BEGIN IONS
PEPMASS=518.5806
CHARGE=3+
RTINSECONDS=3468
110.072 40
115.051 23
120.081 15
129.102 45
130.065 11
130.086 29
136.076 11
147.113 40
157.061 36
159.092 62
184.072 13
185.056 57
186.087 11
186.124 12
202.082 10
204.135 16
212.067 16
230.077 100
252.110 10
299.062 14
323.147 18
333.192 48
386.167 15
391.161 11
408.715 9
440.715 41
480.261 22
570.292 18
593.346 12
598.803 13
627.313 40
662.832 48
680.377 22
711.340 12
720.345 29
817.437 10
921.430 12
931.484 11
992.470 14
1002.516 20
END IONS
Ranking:
1. NN[Deamidated]AGGHANHSLFWK 95%
PTMs: deamidation on N2 | Monoisotopic mass: 1552.7171 Da | Mass error: +1.8 ppm | Explained intensity: 73% | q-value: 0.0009
Peaks accounted for: 110.072 [Imm-H]; 115.051 [int GG]; 120.081 [Imm-F]; 129.102 [y1-H2O]; 130.086 [y1-NH3]; 147.113 [y1]; 159.092 [Imm-W]; 186.087 [int AN]; 202.082 [a2]; 212.067 [b2-H2O]; 230.077 [b2]; 252.110 [int NH]; 323.147 [int HAN]; 333.192 [y2]; 480.261 [y3]; 570.292 [y9++]; 593.346 [y4]; 598.803 [y10++]; 627.313 [y11++]; 662.832 [y12++]; 680.377 [y5]; 711.340 [y13-H2O++]; 720.345 [y13++]; 817.437 [y6]; 931.484 [y7]; 1002.516 [y8]

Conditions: Digestion protease: trypsin. Data were collected with HCD fragmentation on Q Exactive HF.